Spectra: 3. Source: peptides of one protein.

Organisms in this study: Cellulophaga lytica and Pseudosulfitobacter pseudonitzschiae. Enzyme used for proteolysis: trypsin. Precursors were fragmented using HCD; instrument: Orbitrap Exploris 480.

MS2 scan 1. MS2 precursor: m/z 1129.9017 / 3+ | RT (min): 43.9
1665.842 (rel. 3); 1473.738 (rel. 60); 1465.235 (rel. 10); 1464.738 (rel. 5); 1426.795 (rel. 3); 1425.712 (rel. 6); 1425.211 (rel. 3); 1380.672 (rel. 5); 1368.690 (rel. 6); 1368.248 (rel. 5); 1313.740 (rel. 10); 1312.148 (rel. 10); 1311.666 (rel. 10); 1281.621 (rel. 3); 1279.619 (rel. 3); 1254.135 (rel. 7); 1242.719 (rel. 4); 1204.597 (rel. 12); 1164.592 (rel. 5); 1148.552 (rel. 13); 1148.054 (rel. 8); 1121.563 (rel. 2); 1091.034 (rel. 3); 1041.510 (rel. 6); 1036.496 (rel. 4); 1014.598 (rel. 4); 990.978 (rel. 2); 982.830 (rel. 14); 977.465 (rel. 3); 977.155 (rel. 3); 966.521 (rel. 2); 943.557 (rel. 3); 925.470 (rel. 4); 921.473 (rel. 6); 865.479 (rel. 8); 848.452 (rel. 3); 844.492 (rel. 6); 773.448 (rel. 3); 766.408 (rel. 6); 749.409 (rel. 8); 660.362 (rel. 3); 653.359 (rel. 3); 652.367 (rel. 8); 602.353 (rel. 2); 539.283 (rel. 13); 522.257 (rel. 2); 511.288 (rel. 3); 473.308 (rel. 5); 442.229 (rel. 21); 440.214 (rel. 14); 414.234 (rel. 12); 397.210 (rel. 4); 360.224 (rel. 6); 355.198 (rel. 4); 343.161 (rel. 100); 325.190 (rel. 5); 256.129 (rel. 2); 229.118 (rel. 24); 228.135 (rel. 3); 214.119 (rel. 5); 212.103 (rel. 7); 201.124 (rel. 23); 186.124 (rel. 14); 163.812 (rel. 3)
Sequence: DINVPNLDVINVTAEDATLTDKDGDFEINVK
Match probability: 0.98
Identified fragments: 360.224 y3; 473.308 y4; 602.353 y5; 921.473 y8; 1036.496 y9; 1164.592 y10; 1279.619 y11; 1380.672 y12; 1665.842 y15; 990.978 y18++; 1041.510 y19++; 1091.034 y20++; 1148.054 y21++; 1204.597 y22++; 1254.135 y23++; 1425.211 y26++; 1473.738 y27++; 229.118 b2; 343.161 b3; 442.229 b4; 539.283 b5; 766.408 b7; 1464.738 y27-H2O++; 1465.235 y27-NH3++; 522.257 b5-NH3; 201.124 a2; 414.234 a4; 511.288 a5; 186.124 NV-CO internal; 212.103 PN internal; 214.119 NV internal; 228.135 IN internal; 325.190 PNL internal; 440.214 PNLD internal; 652.367 PNLDVI internal; 1148.552 y21++ isotope; 1425.712 y26++ isotope
Apparently also in the isolation window: SGETEDNTIADLAVALNTGQIK (2+), giving 773.448 y7; 844.492 y8; 943.557 y9; 1014.598 y10; 1313.740 y13

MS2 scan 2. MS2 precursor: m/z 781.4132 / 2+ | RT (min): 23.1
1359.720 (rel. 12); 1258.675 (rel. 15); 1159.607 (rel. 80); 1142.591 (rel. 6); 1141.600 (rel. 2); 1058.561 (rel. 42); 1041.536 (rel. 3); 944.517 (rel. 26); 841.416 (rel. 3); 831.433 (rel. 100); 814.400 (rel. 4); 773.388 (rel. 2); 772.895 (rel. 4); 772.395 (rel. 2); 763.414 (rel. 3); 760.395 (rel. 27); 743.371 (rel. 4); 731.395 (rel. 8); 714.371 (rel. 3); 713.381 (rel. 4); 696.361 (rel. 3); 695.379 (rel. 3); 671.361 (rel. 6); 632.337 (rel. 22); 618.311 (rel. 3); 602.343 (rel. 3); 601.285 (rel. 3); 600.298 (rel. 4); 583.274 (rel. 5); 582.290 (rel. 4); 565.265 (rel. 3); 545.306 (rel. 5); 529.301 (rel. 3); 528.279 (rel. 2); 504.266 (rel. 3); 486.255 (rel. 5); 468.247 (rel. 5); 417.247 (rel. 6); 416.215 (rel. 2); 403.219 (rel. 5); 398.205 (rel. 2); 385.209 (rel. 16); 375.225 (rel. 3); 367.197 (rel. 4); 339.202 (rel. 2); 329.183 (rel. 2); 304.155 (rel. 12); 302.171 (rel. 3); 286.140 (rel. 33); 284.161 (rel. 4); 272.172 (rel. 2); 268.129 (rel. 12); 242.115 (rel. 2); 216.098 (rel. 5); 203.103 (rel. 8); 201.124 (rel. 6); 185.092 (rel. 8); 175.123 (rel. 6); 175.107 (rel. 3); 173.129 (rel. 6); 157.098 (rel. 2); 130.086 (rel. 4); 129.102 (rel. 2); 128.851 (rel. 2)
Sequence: TTTVTNIAQSQIER
Match probability: 0.99
Identified fragments: 417.247 y3; 545.306 y4; 632.337 y5; 760.395 y6; 831.433 y7; 944.517 y8; 1058.561 y9; 1159.607 y10; 1359.720 y12; 203.103 b2; 304.155 b3; 403.219 b4; 504.266 b5; 618.311 b6; 731.395 b7; 1258.675 b12; 528.279 y4-NH3; 743.371 y6-NH3; 814.400 y7-NH3; 1041.536 y9-NH3; 1141.600 y10-H2O; 1142.591 y10-NH3; 671.361 y12-H2O++; 185.092 b2-H2O; 286.140 b3-H2O; 385.209 b4-H2O; 486.255 b5-H2O; 600.298 b6-H2O; 601.285 b6-NH3; 713.381 b7-H2O; 714.371 b7-NH3; 175.107 a2; 375.225 a4; 772.895 prec-NH3++; 173.129 TV-CO internal; 201.124 TV internal; 216.098 TN internal; 284.161 TTV-H2O internal; 302.171 TTV internal; 329.183 TNI internal; 416.215 TVTN internal

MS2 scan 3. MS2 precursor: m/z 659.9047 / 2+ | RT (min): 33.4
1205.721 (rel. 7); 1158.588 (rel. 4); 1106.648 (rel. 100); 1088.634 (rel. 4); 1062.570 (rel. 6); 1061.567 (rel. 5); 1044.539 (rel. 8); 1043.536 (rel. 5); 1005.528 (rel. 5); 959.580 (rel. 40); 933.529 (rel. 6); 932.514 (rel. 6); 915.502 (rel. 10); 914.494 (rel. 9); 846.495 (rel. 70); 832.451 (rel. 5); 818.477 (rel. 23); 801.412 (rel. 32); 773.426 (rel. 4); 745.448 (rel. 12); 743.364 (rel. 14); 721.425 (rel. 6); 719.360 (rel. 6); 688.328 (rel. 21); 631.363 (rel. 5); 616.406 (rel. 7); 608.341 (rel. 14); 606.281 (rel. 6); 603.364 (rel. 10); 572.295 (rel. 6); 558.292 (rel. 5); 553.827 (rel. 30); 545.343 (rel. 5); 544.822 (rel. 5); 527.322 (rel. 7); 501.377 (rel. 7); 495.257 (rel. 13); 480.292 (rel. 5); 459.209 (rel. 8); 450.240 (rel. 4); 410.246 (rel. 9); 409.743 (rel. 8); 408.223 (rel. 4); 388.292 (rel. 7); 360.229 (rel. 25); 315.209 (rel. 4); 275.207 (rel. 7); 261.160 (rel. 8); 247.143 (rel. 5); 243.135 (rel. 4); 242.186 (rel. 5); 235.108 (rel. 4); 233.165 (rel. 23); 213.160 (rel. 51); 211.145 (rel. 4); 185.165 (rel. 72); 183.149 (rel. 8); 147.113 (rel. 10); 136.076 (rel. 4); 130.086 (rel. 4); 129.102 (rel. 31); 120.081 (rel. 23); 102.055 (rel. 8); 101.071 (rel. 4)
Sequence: IVFITEDILKK
Match probability: 0.99
Identified fragments: 147.113 y1; 275.207 y2; 388.292 y3; 501.377 y4; 616.406 y5; 745.448 y6; 846.495 y7; 959.580 y8; 480.292 y8++; 1106.648 y9; 553.827 y9++; 1205.721 y10; 603.364 y10++; 213.160 b2; 360.229 b3; 129.102 y1-H2O; 130.086 y1-NH3; 1088.634 y9-H2O; 544.822 y9-H2O++; 185.165 a2; 233.165 FI-CO internal; 242.186 LK internal; 247.143 VF internal; 261.160 FI internal; 459.209 ITED internal; 102.055 imm. E; 120.081 imm. F
Apparently also in the isolation window: KSTAGGGEIIENPILSNFK (3+), giving 408.223 y3; 495.257 y4; 608.341 y5; 688.328 b8; 721.425 y6; 801.412 b9; 818.477 y7; 914.494 b10; 1043.536 b11; 1061.567 y9

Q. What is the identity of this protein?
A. Uncharacterized protein (Celly_0607, F0RAP9, Cellulophaga lytica).

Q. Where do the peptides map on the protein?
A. DINVPNLDVINVTAEDATLTDKDGDFEINVK (35-65), IVFITEDILKK (81-91), TTTVTNIAQSQIER (136-149).

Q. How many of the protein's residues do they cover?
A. Covered: 56 of 245 residues = 23%.